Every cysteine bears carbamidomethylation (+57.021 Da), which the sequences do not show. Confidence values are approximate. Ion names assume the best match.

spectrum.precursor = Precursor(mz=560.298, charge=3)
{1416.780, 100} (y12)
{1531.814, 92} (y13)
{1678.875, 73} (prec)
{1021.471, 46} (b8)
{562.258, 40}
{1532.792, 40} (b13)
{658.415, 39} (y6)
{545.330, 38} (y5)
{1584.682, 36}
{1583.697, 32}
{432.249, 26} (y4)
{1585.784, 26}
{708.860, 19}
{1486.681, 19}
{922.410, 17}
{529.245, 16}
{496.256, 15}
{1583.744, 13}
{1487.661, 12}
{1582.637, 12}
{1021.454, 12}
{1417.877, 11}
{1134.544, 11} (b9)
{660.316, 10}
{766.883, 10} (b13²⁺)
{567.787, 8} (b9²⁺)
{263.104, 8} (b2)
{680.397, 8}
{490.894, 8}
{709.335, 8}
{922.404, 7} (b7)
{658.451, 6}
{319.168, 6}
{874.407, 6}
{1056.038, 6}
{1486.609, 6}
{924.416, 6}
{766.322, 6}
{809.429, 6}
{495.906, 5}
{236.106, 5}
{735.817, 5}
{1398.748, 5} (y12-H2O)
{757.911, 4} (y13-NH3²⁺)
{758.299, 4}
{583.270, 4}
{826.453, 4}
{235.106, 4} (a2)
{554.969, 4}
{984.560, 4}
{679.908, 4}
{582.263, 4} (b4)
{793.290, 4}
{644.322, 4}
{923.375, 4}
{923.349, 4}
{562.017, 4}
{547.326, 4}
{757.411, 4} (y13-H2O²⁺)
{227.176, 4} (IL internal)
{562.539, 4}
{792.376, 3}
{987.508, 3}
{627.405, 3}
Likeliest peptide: FDYRPQDVILLN(deam)GK 70%

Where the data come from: The protease here was trypsin. The peptide ions were fragmented by CID; the mass spectrometer was autoflex.